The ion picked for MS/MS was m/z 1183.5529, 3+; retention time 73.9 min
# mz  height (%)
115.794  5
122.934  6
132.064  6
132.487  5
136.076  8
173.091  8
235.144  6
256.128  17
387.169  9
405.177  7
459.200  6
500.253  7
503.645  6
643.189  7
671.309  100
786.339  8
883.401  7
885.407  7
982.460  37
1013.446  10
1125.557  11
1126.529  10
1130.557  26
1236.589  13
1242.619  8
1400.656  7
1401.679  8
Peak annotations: y7 671.309, y8 +D 786.339, y9 +V 885.407, y10 +P 982.460, y12 +FL 1242.619, y26^2 1400.656, b2 +TA 173.091, b4 +TM 405.177, b3-H2O 256.128, b4-H2O 387.169, b5-H2O 500.253
Possible identities:
- TATMLC[Carbamidomethyl]AASGNPDPEITWFKDFLPVDPSASN[Ammonia-loss]GR, probability 0.35
Observed mass: 3547.637 Da

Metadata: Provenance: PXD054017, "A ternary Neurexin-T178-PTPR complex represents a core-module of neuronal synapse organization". Species in the dataset: Mus musculus and Rattus norvegicus. Cleavage enzyme: trypsin.